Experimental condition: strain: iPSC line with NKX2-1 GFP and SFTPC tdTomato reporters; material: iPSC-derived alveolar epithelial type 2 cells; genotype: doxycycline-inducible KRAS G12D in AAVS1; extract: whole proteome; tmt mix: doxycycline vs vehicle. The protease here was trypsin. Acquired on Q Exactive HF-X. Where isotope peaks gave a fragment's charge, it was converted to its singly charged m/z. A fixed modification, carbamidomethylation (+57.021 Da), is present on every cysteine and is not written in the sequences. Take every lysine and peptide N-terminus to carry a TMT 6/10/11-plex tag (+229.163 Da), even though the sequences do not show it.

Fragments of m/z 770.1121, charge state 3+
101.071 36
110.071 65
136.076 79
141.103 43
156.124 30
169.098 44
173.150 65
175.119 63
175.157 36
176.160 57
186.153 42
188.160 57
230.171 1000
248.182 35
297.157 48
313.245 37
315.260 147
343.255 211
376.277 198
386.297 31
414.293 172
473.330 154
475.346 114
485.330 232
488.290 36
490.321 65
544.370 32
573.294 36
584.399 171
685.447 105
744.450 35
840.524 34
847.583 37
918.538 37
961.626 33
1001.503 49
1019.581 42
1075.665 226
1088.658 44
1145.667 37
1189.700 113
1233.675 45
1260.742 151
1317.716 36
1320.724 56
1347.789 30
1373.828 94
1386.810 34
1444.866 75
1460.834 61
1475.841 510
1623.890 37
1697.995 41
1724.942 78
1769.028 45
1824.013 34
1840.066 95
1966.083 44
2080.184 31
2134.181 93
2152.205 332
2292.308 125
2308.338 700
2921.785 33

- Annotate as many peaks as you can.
  y1 +K 376.28, y2 +N 490.32, y3 +K 847.58, y4 +N 961.63, y5 +N 1075.67, y9 1460.83, y10 +Y 1623.89, y11 +T 1724.94, y12 +V 1824.01, y14 +AA 1966.08, b1 +L 343.26, b2 +A 414.29, b3 +A 485.33, b4 +V 584.40, b5 +T 685.45, b8 +YNG 1019.58, b10 +VD 1233.68, a1 315.26, a2 386.30, parent 2308.34, Y immonium 136.08, cleaved tag 230.17

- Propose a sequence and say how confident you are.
  LAAVTYNGVDNNKNK
ID confidence: 99%

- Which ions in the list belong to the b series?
  b1, b2, b3, b4, b5, b8 and b10.

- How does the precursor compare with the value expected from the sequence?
  The error is -0.5 ppm relative to the theoretical m/z of 770.1125.

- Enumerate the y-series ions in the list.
  y1, y2, y3, y4, y5, y9, y10, y11, y12 and y14.

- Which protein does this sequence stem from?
  Septin-7 (SEPTIN7, Q16181), residues 314 to 328.